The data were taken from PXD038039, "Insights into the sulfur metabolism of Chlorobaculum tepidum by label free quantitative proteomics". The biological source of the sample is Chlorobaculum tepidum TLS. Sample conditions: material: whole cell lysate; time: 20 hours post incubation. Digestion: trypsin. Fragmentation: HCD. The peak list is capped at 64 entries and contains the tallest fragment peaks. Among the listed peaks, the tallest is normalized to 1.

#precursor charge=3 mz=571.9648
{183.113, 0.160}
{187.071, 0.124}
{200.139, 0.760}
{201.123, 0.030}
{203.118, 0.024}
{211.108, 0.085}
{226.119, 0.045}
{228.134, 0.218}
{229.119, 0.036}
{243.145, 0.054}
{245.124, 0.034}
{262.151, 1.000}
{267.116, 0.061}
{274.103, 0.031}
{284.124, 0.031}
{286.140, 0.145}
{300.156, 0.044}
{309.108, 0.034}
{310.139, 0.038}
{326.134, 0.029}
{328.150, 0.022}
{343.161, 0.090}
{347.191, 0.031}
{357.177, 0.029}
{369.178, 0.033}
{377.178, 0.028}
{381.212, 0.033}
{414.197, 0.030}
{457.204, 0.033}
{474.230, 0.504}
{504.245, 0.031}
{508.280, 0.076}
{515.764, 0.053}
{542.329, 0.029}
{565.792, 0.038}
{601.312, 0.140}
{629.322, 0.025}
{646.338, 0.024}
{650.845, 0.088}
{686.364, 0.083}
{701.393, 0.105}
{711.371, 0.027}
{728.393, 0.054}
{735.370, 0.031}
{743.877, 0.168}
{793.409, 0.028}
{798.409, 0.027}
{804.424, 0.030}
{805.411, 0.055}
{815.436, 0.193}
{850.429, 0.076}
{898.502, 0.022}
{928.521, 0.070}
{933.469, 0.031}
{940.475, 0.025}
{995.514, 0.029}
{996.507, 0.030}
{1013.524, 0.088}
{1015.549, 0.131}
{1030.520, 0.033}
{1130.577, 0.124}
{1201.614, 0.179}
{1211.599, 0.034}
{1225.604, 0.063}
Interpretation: NLDAVADSLNKVPDSR
P(correct): 99%
Competing matches: none
Modified residues: none
Chemical formula: C71H120N22O27
Calculated monoisotopic mass: 1712.8693 Da
Error: +1.9 ppm
Share of listed intensity explained: 81%
Bond coverage: 12 of 15
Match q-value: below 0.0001
Organism: Chlorobaculum tepidum
Neutral mass: 1712.873 Da
Residues the ladder does not order: N1-L2, K11-V12, S15-R16
Identified fragments: 183.113 (int. SL-H2O) | 187.071 (int. DA) | 200.139 (a2) | 201.123 (int. SL) | 211.108 (b2-NH3) | 228.134 (b2) | 229.119 (int. LD) | 243.145 (int. NK) | 245.124 (y2-NH3) | 262.151 (y2) | 274.103 (int. ADS) | 286.140 (int. DAV) | 300.156 (int. LDA) | 326.134 (b3-NH3) | 343.161 (b3) | 357.177 (int. DAVA) | 377.178 (y3) | 414.197 (b4) | 457.204 (y4-NH3) | 474.230 (y4) | 508.280 (y9 2+) | 565.792 (y10 2+) | 601.312 (y11 2+) | 650.845 (y12 2+) | 686.364 (y13 2+) | 701.393 (y6) | 735.370 (y14-NH3 2+) | 743.877 (y14 2+) | 798.409 (y7-NH3) | 815.436 (y7) | 928.521 (y8) | 1015.549 (y9) | 1130.577 (y10) | 1201.614 (y11)
Looks chimeric with: M[Oxidation]FGFAVEAEK, 2+, precursor 572.77. Ions: 347.191 (y3) | 646.338 (y6) | 793.409 (y7) | 850.429 (y8)